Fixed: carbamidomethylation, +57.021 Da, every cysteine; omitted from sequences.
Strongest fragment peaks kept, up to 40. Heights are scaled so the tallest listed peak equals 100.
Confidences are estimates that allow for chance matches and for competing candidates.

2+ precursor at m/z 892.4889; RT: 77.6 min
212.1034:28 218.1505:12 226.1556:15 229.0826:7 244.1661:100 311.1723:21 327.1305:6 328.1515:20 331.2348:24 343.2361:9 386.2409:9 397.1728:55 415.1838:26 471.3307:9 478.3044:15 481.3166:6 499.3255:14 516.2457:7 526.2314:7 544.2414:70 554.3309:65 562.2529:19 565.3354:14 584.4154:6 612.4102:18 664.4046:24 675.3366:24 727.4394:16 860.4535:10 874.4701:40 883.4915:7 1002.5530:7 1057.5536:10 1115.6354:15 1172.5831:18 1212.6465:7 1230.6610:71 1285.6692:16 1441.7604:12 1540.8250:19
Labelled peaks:
- y2, 244.17
- y3, 343.24
- y5, 554.33
- y8, 883.49
- y10, 1057.55
- y11, 1172.58
- y12, 1285.67
- b4, 386.24
- b5, 499.33
- b6, 612.41
- b7, 727.44
- b10, 1002.55
- b11, 1115.64
- b12, 1230.66
- b14, 1441.76
- b15, 1540.83
- y2-H2O, 226.16
- b5-H2O, 481.32
- b12-H2O, 1212.65
- a5, 471.33
- a6, 584.42
- int(PN), 212.10
- int(PNV), 311.17
- int(DPN), 327.13
Suggested sequence: KGSLLIDSSTIDPNVPK
Certainty: fairly confident, 90%
Alternatives: nothing close
Theoretical neutral mass: 1782.9727 Da; Precursor mass error: -5.3 ppm; Share of listed intensity explained: 57%; Protein match: 3-hydroxyisobutyrate dehydrogenase (Hibadh, B3GQU6); Species: Bombyx mori; Order not shown by the fragments: K1-L4, P13-N14, P16-K17

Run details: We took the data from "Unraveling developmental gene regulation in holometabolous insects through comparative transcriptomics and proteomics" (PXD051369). Biological source: Bombyx mori. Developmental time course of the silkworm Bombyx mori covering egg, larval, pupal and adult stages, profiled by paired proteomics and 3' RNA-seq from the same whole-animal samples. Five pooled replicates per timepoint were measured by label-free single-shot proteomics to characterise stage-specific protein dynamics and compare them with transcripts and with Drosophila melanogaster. Experimental condition: material: whole animal; time: pupa, day 3 post-pupation; stage: pupa. Protease used: trypsin. Acquisition: HCD on Orbitrap Exploris 480.